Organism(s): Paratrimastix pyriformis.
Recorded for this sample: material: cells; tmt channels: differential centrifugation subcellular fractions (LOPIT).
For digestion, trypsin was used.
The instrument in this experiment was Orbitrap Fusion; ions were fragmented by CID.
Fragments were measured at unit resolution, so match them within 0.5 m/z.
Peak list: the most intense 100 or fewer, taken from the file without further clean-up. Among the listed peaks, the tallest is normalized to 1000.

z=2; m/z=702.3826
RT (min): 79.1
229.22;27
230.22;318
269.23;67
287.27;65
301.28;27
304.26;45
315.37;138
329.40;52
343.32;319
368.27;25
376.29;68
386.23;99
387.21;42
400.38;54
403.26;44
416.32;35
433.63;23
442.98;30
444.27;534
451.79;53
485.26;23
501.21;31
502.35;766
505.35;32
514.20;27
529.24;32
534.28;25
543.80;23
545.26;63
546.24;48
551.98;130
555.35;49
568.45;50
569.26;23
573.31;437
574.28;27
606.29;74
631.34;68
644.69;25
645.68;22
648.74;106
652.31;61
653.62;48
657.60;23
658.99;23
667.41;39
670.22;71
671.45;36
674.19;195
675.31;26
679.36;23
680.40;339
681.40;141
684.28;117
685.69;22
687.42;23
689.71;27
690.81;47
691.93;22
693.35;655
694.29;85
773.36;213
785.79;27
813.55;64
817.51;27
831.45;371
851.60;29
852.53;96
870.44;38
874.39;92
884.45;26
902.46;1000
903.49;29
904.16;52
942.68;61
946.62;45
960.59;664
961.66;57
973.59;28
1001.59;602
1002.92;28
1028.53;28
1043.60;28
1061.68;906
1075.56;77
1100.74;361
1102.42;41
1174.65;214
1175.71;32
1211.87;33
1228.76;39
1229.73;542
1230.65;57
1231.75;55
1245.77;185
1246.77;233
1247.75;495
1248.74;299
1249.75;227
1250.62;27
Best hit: (+229.16)-LTEEAEVVER (confident, 99%)
Modifications: a TMT 6/10/11-plex tag on the N-terminus
Formula: C57[13C]4H103N14[15N]O22
Calculated monoisotopic mass: 1402.7507 Da
Error: -0.0 ppm
Explained intensity: 61%
Bond coverage: 8 of 9
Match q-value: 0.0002
From protein: Microtubule-associated protein (PAPYR_3485, A0ABQ8USV7)
Taxon: Paratrimastix pyriformis
Neutral mass: 1402.751 Da
Order not fixed by the main ion series: E4-A5
Identified fragments: 902.46 = b6, 1061.68 = y9, 502.35 = y4, 960.59 = y8, 693.35 = parent-H2O++, 1001.59 = b7, 1229.73 = b9, 444.27 = b2, 573.31 = b3, 831.45 = y7, 1100.74 = b8, 343.32 = b1, 773.36 = b5, 315.37 = a1, 684.28 = b4-H2O or y6-H2O, 386.23 = y3-NH3, 631.34 = y5, 287.27 = y2-NH3, 813.55 = y7-H2O, 961.66 = y8 13C, 1230.65 = b9 13C, 555.35 = b3-H2O, 304.26 = y2, 403.26 = y3, 903.49 = b6 13C, 1043.60 = y9-H2O, 574.28 = b3 13C, 884.45 = b6-H2O